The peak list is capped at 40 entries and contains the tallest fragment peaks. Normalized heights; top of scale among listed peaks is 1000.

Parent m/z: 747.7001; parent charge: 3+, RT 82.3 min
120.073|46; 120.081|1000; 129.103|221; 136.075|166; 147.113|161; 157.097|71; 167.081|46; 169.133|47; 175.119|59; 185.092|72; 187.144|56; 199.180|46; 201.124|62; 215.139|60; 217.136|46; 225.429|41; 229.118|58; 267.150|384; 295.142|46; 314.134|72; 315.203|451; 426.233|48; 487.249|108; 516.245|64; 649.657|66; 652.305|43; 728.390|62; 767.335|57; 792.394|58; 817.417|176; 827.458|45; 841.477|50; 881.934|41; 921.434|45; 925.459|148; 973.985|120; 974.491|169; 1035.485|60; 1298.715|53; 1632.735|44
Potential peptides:
* FFPSEFGMDVDKINAVEPAK [probable]
PTMs: none | Precursor error: -1.7 ppm | Matched intensity: 77% | Source protein: NmrA-like domain-containing protein (LOC101264213, A0A3Q7G7I0) | Position in protein: 108-127 | Protein's organism: Solanum lycopersicum
Peaks accounted for:
120.073|46 unknown; 120.081|1000 F immonium; 129.103|221 y(1)-H2O; 136.075|166 unknown; 147.113|161 y(1); 157.097|71 int PS-CO; 167.081|46 int PS-H2O; 169.133|47 unknown; 175.119|59 unknown; 185.092|72 int PS; 187.144|56 unknown; 199.180|46 unknown; 201.124|62 y(2)-NH3; 215.139|60 unknown; 217.136|46 unknown; 225.429|41 unknown; 229.118|58 int VE; 267.150|384 a(2); 295.142|46 b(2); 314.134|72 int PSE; 315.203|451 y(3); 426.233|48 y(4)-H2O; 487.249|108 unknown; 516.245|64 unknown; 649.657|66 y(18)^3; 652.305|43 unknown; 728.390|62 y(7); 767.335|57 unknown; 792.394|58 unknown; 817.417|176 y(15)^2; 827.458|45 unknown; 841.477|50 y(8); 881.934|41 y(16)^2; 921.434|45 unknown; 925.459|148 y(17)^2; 973.985|120 y(18)^2; 974.491|169 y(18)^2 13C; 1035.485|60 unknown; 1298.715|53 y(12); 1632.735|44 unknown

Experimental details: Origin (species): Solanum lycopersicum. Sample details: strain: Micro-Tom; material: stamens from 10 mm floral buds. The digesting enzyme was trypsin. Recorded on Q Exactive.